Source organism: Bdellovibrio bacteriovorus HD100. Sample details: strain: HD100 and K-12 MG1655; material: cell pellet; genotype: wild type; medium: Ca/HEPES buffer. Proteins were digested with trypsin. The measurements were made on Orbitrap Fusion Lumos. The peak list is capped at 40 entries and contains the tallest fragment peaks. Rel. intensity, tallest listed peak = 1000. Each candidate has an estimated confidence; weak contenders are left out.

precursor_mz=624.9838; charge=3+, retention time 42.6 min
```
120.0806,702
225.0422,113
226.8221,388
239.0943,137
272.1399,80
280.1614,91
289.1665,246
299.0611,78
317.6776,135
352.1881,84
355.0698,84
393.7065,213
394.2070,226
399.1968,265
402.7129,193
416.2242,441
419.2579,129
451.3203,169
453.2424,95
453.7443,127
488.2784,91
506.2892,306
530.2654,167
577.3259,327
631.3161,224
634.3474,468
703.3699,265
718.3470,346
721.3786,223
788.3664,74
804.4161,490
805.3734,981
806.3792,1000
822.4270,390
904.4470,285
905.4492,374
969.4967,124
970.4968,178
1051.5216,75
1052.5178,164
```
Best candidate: [TMTpro]-NSAGSTFVSSTNPGSR (prob. 0.99)
Monoisotopic mass: 1871.9298 Da
Bonds covered: 12 of 15
From protein: Uncharacterized protein (Bd0527, Q6MQE4)
Protein's organism: Bdellovibrio bacteriovorus
Precursor neutral mass: 1871.930 Da
Order not shown by the fragments: P13-R16
Peak annotations: 120.0806 is immonium F; 399.1968 is y4-NH3; 416.2242 is y4; 419.2579 is b1; 488.2784 is b2-H2O; 506.2892 is b2; 530.2654 is y5; 577.3259 is b3; 631.3161 is y6; 634.3474 is b4; 703.3699 is b5-H2O; 718.3470 is y7; 721.3786 is b5; 804.4161 is b6-H2O; 805.3734 is y8; 806.3792 is y8 13C; 822.4270 is b6; 904.4470 is y9; 969.4967 is b7; 1051.5216 is y10